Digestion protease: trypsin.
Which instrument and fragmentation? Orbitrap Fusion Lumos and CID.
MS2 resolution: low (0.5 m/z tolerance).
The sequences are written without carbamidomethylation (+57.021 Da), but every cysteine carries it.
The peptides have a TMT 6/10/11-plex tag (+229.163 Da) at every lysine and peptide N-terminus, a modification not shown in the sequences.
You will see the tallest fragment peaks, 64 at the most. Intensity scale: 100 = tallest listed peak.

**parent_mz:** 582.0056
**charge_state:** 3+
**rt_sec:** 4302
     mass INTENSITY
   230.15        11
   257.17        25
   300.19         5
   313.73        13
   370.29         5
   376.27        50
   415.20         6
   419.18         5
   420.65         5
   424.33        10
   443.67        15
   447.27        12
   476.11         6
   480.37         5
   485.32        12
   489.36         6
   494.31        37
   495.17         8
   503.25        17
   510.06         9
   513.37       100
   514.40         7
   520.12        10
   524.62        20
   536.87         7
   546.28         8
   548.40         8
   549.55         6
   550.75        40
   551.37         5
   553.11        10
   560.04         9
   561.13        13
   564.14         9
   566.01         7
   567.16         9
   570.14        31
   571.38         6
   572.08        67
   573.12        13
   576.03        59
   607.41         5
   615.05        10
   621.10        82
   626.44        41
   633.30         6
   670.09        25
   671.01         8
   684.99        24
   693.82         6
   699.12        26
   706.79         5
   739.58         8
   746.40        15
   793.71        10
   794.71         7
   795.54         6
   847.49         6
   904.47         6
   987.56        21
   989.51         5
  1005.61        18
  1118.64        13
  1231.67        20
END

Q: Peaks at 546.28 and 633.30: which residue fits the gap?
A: Here the gap is 87.02, a match for serine (S) with its residue mass of 87.03.

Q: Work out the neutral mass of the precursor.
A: A neutral mass of 1742.995 Da follows from (m/z − 1.00728) × 3.

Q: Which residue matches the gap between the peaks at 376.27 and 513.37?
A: The separation is 137.10, consistent with histidine (H) at residue mass 137.06.

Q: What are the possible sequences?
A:
1. DNSSLTGTLLHK, 99%

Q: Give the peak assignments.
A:
230.15: b2^2+
257.17: y2^2+
313.73: y3^2+
370.29: y4^2+
376.27: y1
415.20: b6-H2O^2+
424.33: b6^2+
443.67: b7-H2O^2+
494.31: b8-H2O^2+
503.25: b8^2+
513.37: y2
514.40: y2 isotope
546.28: b3
550.75: b9-H2O^2+
560.04: b9^2+
576.03: parent-H2O^3+
607.41: b10-H2O^2+
626.44: y3
633.30: b4
684.99: b11^2+
739.58: y4
746.40: b5
847.49: b6
904.47: b7
987.56: b8-H2O
1005.61: b8
1118.64: b9
1231.67: b10

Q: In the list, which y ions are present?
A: y1, y2, y3 and y4.

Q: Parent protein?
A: DDB1- and CUL4-associated factor 5 (DCAF5, Q96JK2), residues 870 to 881.

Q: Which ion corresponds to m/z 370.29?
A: m/z 370.29 is assigned as y4^2+, that is, the last 4 residues (LLHK), charge 2+.